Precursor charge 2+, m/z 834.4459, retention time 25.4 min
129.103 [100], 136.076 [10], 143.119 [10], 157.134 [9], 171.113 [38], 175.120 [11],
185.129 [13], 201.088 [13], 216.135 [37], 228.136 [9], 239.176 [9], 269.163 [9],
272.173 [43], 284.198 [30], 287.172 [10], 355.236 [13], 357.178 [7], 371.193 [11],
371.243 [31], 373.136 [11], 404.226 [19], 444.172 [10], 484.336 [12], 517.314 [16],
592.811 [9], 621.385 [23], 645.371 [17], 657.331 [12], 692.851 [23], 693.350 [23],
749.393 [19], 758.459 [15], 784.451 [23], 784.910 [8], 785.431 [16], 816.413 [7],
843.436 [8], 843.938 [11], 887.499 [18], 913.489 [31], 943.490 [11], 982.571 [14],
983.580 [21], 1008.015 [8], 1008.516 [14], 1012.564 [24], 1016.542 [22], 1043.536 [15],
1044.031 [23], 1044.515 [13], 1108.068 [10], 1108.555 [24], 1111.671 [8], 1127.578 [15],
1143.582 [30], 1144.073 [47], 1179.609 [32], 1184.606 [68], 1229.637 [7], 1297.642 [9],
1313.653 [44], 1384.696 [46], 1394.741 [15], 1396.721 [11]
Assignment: VAIAEGDVEYHIVPR (confidence 0.99)
PTMs: none
Molecular formula: C75H118N20O23
Mass error: +5.6 ppm
Bond coverage: 12 of 14
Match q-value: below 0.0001
Source protein: Uncharacterized protein (DVU_0614, Q72EG4)
Protein positions: 28-42
Residues whose order the peaks leave open: G6-D7, H11-I12
Peak annotations: y1 at 175.120 | y2 at 272.173 | y3 at 371.243 | y5 at 621.385 | y6 at 784.451 | y7 at 913.489 | y8 at 1012.564 | y10 at 1184.606 | y10 2+ at 592.811 | y11 at 1313.653 | y11 2+ at 657.331 | y12 at 1384.696 | y12 2+ at 692.851 | y13 2+ at 749.393 | y14 2+ at 784.910 | b2 at 171.113 | b3 at 284.198 | b4 at 355.236 | b12 at 1297.642 | b13 at 1396.721 | a2 at 143.119 | int(AI-CO) at 157.134 | int(AI) at 185.129 | int(AE) at 201.088 | int(IAEG) at 371.193 | int(AEGD) at 373.136 | imm Y at 136.076 | y12 2+ isotope at 693.350
Looks chimeric with: SKAEAESLYQSKYEELQITAGR [z=3] - b2 at 216.135 | b3 at 287.172 | y4 at 404.226 | y5 at 517.314 | y6 at 645.371 | y7 at 758.459 | b8 at 816.413 | y8 at 887.499 | y9 at 1016.542 | y10 at 1179.609 | y12 at 1394.741

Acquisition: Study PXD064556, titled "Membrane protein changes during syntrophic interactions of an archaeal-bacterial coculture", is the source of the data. Organisms in this study: Nitratidesulfovibrio vulgaris str. Hildenborough and Methanococcus maripaludis S2. Sample details: material: whole cells; medium: CCMA medium, anaerobic, 37 °C; time: stationary phase. Digest: trypsin. Setup: Orbitrap Exploris 480, HCD.